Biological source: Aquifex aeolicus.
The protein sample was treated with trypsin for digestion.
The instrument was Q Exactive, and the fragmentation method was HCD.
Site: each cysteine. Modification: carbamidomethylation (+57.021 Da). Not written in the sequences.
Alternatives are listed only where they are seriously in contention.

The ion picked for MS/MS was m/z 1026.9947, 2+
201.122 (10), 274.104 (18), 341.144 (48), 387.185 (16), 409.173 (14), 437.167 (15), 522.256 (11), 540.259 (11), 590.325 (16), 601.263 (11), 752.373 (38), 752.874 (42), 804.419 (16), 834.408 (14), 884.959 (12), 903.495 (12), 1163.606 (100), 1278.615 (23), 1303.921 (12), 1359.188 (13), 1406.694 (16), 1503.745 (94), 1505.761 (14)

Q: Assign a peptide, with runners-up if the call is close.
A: ISADYPGADPYVVDTNVTR (confident, 99%)

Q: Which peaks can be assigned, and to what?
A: 590.325 -> y5+, 804.419 -> y7+, 903.495 -> y8+, 1163.606 -> y10+, 1278.615 -> y11+, 1406.694 -> y13+, 1503.745 -> y14+, 752.373 -> y14++, 201.122 -> b2+, 387.185 -> b4+, 274.104 -> internal SAD, 341.144 -> internal PGAD, 437.167 -> internal SADY, 601.263 -> internal PGADPY, 752.874 -> y14++ isotope